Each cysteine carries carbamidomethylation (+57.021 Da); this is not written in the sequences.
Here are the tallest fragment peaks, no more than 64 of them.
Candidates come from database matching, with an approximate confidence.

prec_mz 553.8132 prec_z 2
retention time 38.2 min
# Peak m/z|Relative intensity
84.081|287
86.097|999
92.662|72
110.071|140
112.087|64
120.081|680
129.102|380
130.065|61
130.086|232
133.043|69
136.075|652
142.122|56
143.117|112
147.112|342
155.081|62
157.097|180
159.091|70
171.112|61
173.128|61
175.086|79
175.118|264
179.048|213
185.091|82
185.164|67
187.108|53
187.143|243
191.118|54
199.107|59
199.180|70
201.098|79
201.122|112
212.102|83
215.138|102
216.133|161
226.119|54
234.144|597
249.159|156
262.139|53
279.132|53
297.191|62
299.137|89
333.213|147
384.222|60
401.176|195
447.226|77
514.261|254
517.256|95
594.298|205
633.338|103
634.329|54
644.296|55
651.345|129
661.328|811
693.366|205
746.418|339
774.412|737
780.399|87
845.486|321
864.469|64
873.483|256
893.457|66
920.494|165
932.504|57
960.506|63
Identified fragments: y1 +K = 147.112 | y2 +S = 234.144 | y3 +V = 333.213 | b3 +RED = 401.176 | b4 +L = 514.261 | b5 +F = 661.328 | b6 +I = 774.412 | b7 +V = 873.483 | b8 +S = 960.506 | y1-H2O = 129.102 | y1-NH3 = 130.086 | y2-H2O = 216.133 | y4-NH3^2 = 215.138 | y8-H2O = 932.504 | b5-NH3 = 644.296 | a5 = 633.338 | a6 = 746.418 | a7 = 845.486 | internal VS = 187.108 | K-NH3 immonium = 84.081 | L/I immonium = 86.097 | R-NH3 immonium = 112.087 | F immonium = 120.081
Putative peptide: REDLFIVSK, probability 0.99
Calculated mass: 1105.6132 Da | Precursor error: -1.2 ppm | Explained intensity: 61% | Bond coverage: 6 of 8 | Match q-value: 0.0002 | Order not shown by the fragments: R1-D3

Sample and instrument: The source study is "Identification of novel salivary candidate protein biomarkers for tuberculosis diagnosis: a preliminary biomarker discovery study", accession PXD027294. The sample was sourced from Homo sapiens. Conditions of this sample: material: saliva. Protein cleavage by trypsin. The instrument was Q Exactive, and the fragmentation method was HCD.